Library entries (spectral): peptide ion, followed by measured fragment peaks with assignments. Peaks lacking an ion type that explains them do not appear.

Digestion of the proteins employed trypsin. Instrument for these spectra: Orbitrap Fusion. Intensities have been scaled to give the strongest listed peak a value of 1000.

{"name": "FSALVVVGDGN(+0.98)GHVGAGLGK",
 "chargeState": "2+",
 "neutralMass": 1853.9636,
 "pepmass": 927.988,
 "mass": [199.14, 204.13, 217.10, 272.16, 288.13, 306.15, 312.23, 371.23, 374.24, 383.26, 391.23, 419.23, 445.28, 490.30, 500.28, 502.30, 518.30, 589.38, 599.36, 601.37, 617.37, 669.35, 688.44, 716.43, 738.43, 795.45, 910.48, 918.98, 967.50, 1082.52, 1121.53, 1139.54, 1238.61, 1337.68, 1436.75],
 "rel": [40, 72, 68, 117, 354, 240, 40, 148, 82, 52, 218, 384, 57, 198, 127, 260, 474, 95, 112, 114, 336, 112, 51, 87, 72, 338, 113, 77, 381, 198, 130, 1000, 697, 586, 144],
 "ann": ["int VV", "y(2)", "b(2)-H2O", "int SAL", "b(3)-H2O", "b(3)", "int LVV", "int SALV", "y(4)", "int ALVV", "a(4)", "b(4)", "y(5)", "a(5)", "b(5)-H2O", "y(6)", "b(5)", "a(6)", "b(6)-H2O", "y(7)", "b(6)", "y(15)++", "a(7)", "b(7)", "y(8)", "y(9)", "y(10)", "p-H2O++", "y(11)", "y(12)", "y(13)-H2O", "y(13)", "y(14)", "y(15)", "y(16)"]}
Chance of being right: 99%